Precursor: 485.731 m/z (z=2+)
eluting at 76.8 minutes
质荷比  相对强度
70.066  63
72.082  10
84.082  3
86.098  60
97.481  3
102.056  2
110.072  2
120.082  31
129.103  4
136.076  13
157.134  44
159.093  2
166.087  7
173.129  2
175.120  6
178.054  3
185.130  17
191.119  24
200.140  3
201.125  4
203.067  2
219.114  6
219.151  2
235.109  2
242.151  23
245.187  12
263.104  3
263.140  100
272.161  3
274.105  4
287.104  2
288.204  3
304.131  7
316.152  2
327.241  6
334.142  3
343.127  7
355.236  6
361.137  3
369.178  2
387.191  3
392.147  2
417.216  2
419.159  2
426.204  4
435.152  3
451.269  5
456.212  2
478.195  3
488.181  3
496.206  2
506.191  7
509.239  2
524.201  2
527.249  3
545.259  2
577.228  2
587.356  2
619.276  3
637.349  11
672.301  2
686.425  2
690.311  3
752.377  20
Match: ALSDASYPF (confident, 99%)
PTMs: none
Chemical formula: C45H63N9O15
Calculated mass: 969.4444 Da
Matched intensity: 63%
Bond coverage: 6 of 8
Neutral mass: 969.447 Da
Termini: one end was not made by the enzyme
Explained peaks: 70.066 -> imm P, 86.098 -> imm L/I, 120.082 -> imm F, 136.076 -> imm Y, 157.134 -> a2, 166.087 -> y1, 173.129 -> LS-CO internal, 185.130 -> b2, 201.125 -> LS internal, 203.067 -> SD internal, 263.140 -> y2, 272.161 -> b3, 274.105 -> SDA internal, 316.152 -> LSD internal, 361.137 -> SDAS internal, 369.178 -> b4-H2O, 387.191 -> b4, 426.204 -> y3, 527.249 -> b6-H2O, 545.259 -> b6, 690.311 -> b7-H2O

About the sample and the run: Proteolysis: trypsin. The instrument was Q Exactive, and the fragmentation method was HCD.